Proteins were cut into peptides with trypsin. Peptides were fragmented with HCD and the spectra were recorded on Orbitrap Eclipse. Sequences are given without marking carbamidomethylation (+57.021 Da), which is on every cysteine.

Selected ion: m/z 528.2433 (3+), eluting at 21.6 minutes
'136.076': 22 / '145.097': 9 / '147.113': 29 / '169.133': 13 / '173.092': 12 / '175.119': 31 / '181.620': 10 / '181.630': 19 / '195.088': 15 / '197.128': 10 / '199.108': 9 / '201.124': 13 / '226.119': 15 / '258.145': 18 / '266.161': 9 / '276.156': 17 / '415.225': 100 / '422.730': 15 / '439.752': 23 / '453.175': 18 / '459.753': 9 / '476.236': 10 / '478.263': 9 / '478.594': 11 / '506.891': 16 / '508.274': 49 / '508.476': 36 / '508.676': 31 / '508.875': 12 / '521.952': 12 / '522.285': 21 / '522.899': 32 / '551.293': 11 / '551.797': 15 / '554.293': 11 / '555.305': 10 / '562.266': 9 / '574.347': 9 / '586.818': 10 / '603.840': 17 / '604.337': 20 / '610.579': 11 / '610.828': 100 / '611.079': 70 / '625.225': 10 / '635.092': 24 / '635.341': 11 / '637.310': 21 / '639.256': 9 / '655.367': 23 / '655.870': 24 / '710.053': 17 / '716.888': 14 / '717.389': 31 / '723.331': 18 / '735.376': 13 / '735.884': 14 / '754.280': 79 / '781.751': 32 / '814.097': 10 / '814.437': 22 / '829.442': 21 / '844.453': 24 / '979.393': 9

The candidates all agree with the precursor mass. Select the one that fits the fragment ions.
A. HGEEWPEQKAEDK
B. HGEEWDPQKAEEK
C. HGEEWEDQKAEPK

Option B: HGEEWDPQKAEEK.

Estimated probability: 0.99
Assignments: [(147.113, "y1"), (195.088, "b2"), (258.145, "y2-H2O"), (276.156, "y2"), (415.225, "y7++"), (453.175, "b4"), (476.236, "y4"), (554.293, "int(PQKAE)"), (604.337, "y5"), (639.256, "b5"), (723.331, "y12++"), (754.280, "b6"), (829.442, "y7"), (979.393, "b8")]